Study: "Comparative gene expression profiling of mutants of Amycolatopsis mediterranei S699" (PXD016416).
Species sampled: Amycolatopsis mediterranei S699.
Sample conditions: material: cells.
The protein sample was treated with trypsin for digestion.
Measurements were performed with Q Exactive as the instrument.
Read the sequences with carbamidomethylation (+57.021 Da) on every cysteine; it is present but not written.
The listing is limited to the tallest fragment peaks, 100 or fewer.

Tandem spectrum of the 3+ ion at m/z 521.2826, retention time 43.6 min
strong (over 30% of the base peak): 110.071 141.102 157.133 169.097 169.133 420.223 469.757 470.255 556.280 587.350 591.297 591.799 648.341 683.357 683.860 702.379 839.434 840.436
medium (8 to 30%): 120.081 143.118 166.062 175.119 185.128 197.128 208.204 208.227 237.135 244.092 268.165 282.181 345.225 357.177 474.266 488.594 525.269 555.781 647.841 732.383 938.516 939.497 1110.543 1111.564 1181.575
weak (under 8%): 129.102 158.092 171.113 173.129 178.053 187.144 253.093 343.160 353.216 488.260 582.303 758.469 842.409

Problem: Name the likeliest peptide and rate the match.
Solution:
1) VPALAGDVHDLEGLR | 99%

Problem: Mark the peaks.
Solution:
169.097	internal-PA
702.379	y(6)
141.102	internal-PA-CO
591.799	y(11)++ 13C
110.071	Imm-H
420.223	y(7)++
591.297	y(11)++
587.350	y(5)
157.133	internal-AL-CO
839.434	y(7)
470.255	y(8)++ 13C
169.133	a(2)
469.757	y(8)++
683.357	y(13)++
282.181	internal-PAL
185.128	internal-AL
647.841	y(12)++
525.269	internal-PALAGD
197.128	b(2)
345.225	y(3)
175.119	y(1)
555.781	y(10)++
1110.543	y(10)
268.165	b(3)
143.118	internal-GL-CO
244.092	internal-AGD
474.266	y(4)
237.135	internal-VH
938.516	y(8)
357.177	internal-LAGD
171.113	internal-GL
253.093	internal-HD
488.260	y(14)+++
353.216	internal-PALA
343.160	internal-AGDV
158.092	y(1)-NH3